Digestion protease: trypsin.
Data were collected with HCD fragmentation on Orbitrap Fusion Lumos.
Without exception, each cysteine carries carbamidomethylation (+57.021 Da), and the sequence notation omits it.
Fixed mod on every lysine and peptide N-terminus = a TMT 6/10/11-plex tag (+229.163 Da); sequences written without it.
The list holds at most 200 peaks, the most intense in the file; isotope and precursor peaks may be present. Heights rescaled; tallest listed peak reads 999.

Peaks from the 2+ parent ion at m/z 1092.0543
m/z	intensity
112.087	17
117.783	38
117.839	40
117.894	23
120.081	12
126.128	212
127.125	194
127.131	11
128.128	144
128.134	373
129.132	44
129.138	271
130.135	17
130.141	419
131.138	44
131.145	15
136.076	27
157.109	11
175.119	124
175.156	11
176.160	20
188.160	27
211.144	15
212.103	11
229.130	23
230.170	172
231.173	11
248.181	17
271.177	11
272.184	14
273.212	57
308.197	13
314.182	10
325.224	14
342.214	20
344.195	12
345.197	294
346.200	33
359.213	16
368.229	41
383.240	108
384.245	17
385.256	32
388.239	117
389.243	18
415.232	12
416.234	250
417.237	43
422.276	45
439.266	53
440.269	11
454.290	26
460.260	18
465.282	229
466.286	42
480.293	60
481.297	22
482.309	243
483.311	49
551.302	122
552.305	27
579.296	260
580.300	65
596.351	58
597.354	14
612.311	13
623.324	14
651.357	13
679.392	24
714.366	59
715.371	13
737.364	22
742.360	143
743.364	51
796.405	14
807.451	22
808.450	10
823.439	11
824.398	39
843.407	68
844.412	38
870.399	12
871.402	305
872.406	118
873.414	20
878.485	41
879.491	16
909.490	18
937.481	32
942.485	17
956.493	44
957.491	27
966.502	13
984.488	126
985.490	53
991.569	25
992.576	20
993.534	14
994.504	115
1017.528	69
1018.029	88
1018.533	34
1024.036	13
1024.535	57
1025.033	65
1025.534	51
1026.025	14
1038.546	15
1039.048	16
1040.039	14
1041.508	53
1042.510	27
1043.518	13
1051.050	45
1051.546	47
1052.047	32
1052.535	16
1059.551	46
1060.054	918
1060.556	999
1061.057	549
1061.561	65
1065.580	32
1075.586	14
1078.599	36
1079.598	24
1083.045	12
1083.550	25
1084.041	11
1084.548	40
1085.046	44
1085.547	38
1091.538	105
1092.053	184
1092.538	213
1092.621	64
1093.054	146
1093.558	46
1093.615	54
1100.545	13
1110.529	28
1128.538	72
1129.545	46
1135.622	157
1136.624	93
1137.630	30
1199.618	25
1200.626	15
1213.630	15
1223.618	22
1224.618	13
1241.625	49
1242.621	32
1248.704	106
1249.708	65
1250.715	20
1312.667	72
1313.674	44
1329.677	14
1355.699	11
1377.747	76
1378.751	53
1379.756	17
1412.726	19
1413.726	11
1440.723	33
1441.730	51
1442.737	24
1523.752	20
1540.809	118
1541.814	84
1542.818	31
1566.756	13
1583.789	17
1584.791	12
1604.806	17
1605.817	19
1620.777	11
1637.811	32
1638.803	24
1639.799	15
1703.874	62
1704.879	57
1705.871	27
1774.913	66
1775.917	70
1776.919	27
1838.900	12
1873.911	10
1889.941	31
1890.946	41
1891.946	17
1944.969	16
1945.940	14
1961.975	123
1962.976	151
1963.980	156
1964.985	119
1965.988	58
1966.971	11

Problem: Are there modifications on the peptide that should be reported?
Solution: Yes - oxidation on M12.

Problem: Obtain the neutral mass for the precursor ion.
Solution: 2182.094 Da = 2 × (m/z − 1.00728).

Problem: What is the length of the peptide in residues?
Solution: Peptide length = 17 residues.

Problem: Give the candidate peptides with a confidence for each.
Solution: DAYYEIGSLAQM[Oxidation]NPPLR [99%]

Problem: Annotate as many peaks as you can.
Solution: 175.119 y1, 385.256 y3, 482.309 y4, 596.351 y5, 942.485 y8, 1199.618 y11, 1604.806 y14, 1838.900 y16, 345.197 b1, 416.234 b2, 579.296 b3, 742.360 b4, 871.402 b5, 984.488 b6, 1041.508 b7, 1128.538 b8, 1241.625 b9, 1312.667 b10, 1440.723 b11, 157.109 y1-H2O, 271.177 y2-NH3, 368.229 y3-NH3, 465.282 y4-NH3, 679.392 y6-CH4SO, 807.451 y7-CH4SO, 878.485 y8-CH4SO, 991.569 y9-CH4SO, 1038.546 y9-NH3, 1078.599 y10-CH4SO, 1135.622 y11-CH4SO, 1248.704 y12-CH4SO, 1377.747 y13-CH4SO, 1540.809 y14-CH4SO, 1703.874 y15-CH4SO, 1774.913 y16-CH4SO, 1110.529 b8-H2O, 1223.618 b9-H2O, 1523.752 b12-CH4SO, 1637.811 b13-CH4SO, 1944.969 b16-CH4SO, 388.239 a2, 551.302 a3, 714.366 a4, 843.407 a5, 956.493 a6, 1100.545 a8, 1213.630 a9, 1412.726 a11, 1060.054 p-CH4SO^2, 1083.045 p-H2O^2, 1083.550 p-NH3^2, 1092.053 p^2, 211.144 int PL, 212.103 int NP, 308.197 int PPL, 112.087 immonium R-NH3, 136.076 immonium Y, 230.170 intact tag, 126.128 reporter, 127.125 reporter, 127.131 reporter, 128.128 reporter, 128.134 reporter, 129.132 reporter, 129.138 reporter, 130.135 reporter, 130.141 reporter, 131.138 reporter, 131.145 reporter, 231.173 intact tag isotope, 346.200 b1 isotope, 389.243 a2 isotope, 417.237 b2 isotope, 466.286 y4-NH3 isotope, 483.311 y4 isotope, 552.305 a3 isotope, 580.300 b3 isotope, 597.354 y5 isotope, 715.371 a4 isotope, 743.364 b4 isotope, 808.450 y7-CH4SO isotope, 844.412 a5 isotope, 872.406 b5 isotope, 873.414 b5 2nd isotope, 879.491 y8-CH4SO isotope, 957.491 a6 isotope, 985.490 b6 isotope, 992.576 y9-CH4SO isotope, 1042.510 b7 isotope, 1043.518 b7 2nd isotope, 1060.556 p-CH4SO^2 isotope, 1061.057 p-CH4SO^2 2nd isotope, 1061.561 p-CH4SO^2 3rd isotope, 1079.598 y10-CH4SO isotope, 1084.041 p-NH3^2 isotope, 1092.538 p^2 isotope, 1093.054 p^2 2nd isotope, 1093.558 p^2 3rd isotope, 1129.545 b8 isotope, 1136.624 y11-CH4SO isotope, 1137.630 y11-CH4SO 2nd isotope, 1200.626 y11 isotope, 1224.618 b9-H2O isotope, 1242.621 b9 isotope, 1249.708 y12-CH4SO isotope, 1250.715 y12-CH4SO 2nd isotope, 1313.674 b10 isotope, 1378.751 y13-CH4SO isotope, 1379.756 y13-CH4SO 2nd isotope, 1413.726 a11 isotope, 1441.730 b11 isotope, 1442.737 b11 2nd isotope, 1541.814 y14-CH4SO isotope, 1542.818 y14-CH4SO 2nd isotope, 1605.817 y14 isotope, 1638.803 b13-CH4SO isotope, 1639.799 b13-CH4SO 2nd isotope, 1704.879 y15-CH4SO isotope, 1705.871 y15-CH4SO 2nd isotope, 1775.917 y16-CH4SO isotope, 1776.919 y16-CH4SO 2nd isotope